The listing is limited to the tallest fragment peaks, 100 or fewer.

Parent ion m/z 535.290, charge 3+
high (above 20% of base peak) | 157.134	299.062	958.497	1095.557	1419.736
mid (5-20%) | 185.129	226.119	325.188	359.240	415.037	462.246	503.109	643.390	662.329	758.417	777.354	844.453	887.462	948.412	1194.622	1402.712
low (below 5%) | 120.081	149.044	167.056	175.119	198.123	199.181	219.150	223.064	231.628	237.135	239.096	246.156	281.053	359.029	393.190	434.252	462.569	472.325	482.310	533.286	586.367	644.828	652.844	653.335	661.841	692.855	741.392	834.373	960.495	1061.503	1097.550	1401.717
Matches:
1. ALPQVHAEN(deam)GNIIAR - very high, 98%
Mods: deamidation on N9
Chemical formula: C69H114N22O22
Calculated mass: 1602.8478 Da
Cleavages seen: 13 of 14
Organism: Trichoplusia ni
Observed mass: 1602.848 Da
Stretches of unproven order: A1-L2
Assignments:
y13 1419.736
y10 1095.557
a2 157.134
y9 958.497
y11 1194.622
y13-NH3 1402.712
y8 887.462
y3 359.240
PQ internal 226.119
y6 643.390
y7 758.417
b2 185.129
PQVH internal 462.246
PQV internal 325.188
PQVHAE internal 662.329
y13-H2O 1401.717
y4 472.325
y2 246.156
y12-NH3(2+) 653.335
PQVHA internal 533.286
y1 175.119
y12-H2O(2+) 652.844
y12(2+) 661.841
y5 586.367
VH internal 237.135
PQ-CO internal 198.123
y7-NH3 741.392

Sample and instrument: The study covers Spodoptera frugiperda and Trichoplusia ni. Digestion: trypsin. Peaks come from MaxQuant's processed lists, in which most multiply charged fragments are given as 1+.